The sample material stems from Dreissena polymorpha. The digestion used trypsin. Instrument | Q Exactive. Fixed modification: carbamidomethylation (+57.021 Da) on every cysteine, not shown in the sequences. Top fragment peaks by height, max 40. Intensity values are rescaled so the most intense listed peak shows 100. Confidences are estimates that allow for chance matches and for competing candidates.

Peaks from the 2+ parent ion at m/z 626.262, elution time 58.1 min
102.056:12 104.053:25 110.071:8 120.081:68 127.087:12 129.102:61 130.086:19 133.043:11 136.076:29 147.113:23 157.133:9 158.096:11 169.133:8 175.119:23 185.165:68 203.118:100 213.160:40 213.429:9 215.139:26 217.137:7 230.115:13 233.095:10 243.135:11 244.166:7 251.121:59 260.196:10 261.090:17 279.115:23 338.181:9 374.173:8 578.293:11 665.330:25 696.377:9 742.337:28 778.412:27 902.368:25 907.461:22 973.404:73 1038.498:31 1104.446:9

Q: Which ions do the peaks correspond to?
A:
m/z 175.119: y1
m/z 338.181: y2
m/z 742.337: y5
m/z 902.368: y6
m/z 973.404: y7
m/z 1104.446: y8
m/z 279.115: b2
m/z 251.121: a2
m/z 104.053: M immonium
m/z 120.081: F immonium
m/z 133.043: C(cam) immonium
m/z 136.076: Y immonium

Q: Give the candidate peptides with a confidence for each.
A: FMACCMLYR - confident, 99%
Likely co-fragmented peptide: VLMELSGCTLK (2+, m/z 625.83): y1 147.113, b2 213.160, y2 260.196, y5 578.293, y6 665.330, y7 778.412, y8 907.461, y9 1038.498